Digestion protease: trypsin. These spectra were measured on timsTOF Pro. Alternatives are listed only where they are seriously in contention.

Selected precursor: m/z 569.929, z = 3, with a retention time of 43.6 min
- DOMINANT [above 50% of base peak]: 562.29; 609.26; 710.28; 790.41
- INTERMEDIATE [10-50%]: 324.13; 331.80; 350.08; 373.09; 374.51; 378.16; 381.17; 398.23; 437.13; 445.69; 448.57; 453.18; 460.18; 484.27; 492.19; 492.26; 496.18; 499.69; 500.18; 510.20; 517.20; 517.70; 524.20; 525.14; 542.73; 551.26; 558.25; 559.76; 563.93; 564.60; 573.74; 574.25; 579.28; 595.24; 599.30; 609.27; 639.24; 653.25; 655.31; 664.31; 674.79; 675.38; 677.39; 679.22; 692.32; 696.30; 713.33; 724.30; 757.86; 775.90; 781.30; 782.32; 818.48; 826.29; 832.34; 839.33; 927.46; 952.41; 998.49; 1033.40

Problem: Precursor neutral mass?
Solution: 1706.765 Da. Working: subtract the proton mass 1.00728 from the m/z, then multiply by 3.

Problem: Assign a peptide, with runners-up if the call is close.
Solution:
- GHWEEAAHDLALAC[+57.0215]K | very high

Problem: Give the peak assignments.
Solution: 324.13 is int. AHD; 381.17 is b3; 453.18 is int. HWE; 492.19 is b4-H2O; 510.20 is b4; 517.20 is b9^2; 562.29 is y5; 563.93 is precursor-H2O^3; 573.74 is b10^2; 574.25 is b10^2 iso1; 609.27 is b11^2; 639.24 is b5; 655.31 is y12-H2O^2; 664.31 is y12^2; 675.38 is y6; 692.32 is b13-H2O^2; 710.28 is b6; 781.30 is b7; 790.41 is y7; 927.46 is y8; 998.49 is y9; 1033.40 is b9

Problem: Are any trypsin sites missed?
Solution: There are none.

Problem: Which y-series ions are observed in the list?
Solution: y5, y6, y7, y8, y9 and y12.

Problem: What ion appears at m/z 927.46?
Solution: For m/z 927.46, the assignment is y8: the last 8 residues (HDLALACK), charge 1+.

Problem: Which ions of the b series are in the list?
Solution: b3, b4, b5, b6, b7, b9, b10 and b11.